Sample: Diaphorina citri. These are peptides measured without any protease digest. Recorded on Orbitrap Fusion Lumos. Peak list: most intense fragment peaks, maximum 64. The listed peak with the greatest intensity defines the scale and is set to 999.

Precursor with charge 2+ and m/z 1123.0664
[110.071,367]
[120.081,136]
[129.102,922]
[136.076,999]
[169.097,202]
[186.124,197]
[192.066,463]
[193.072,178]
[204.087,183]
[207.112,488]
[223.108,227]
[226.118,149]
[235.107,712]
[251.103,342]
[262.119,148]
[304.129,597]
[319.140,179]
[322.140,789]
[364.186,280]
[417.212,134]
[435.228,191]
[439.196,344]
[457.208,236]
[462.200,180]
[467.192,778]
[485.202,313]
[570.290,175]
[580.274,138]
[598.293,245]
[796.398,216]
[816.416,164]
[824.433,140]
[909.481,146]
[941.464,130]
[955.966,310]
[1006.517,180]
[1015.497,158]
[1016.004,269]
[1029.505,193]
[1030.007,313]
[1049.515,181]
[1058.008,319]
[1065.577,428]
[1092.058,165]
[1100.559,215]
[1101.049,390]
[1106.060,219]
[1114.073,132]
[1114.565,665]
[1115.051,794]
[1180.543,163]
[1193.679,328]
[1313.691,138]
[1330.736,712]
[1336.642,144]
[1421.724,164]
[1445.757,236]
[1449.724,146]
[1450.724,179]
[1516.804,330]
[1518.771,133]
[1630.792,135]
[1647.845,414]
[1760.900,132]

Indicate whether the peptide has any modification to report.
Yes, this peptide carries amidation on the C-terminus.

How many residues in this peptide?
Residue count: 19.

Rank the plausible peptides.
1. AYSYIMADHKRLPSYNFGL-[Amidated]: 99%

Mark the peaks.
136.08 (imm Y), 322.14 (b3), 467.19 (b4-H2O), 235.11 (b2), 1330.74 (y11), 1114.57 (precursor-NH3++), 304.13 (b3-H2O), 207.11 (a2), 1065.58 (y9), 1647.85 (y14), 110.07 (imm H), 251.10 (int YS), 1516.80 (y13), 1193.68 (y10), 1058.01 (b18++), 485.20 (b4), 1030.01 (b17++ iso1), 955.97 (b16++), 364.19 (int SYI), 598.29 (b5), 1445.76 (y12), 457.21 (a4), 223.11 (int YS-CO), 796.40 (y7), 1029.51 (b17++), 462.20 (int PSYN), 319.14 (int NFG), 1450.72 (b12 iso1), 570.29 (a5), 1180.54 (b10), 262.12 (int NF), 1449.72 (b12), 909.48 (y8), 1336.64 (b11), 824.43 (y14++), 580.27 (b5-H2O), 1313.69 (y11-NH3), 120.08 (imm F), 1630.79 (y14-NH3), 1114.07 (precursor-H2O++), 1760.90 (y15)

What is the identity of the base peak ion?
Peak m/z 136.076 -> imm Y: the immonium ion of tyrosine.

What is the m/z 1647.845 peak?
mz=1647.845; ion=y14; description=the last 14 residues (MADHKRLPSYNFGL), charge 1+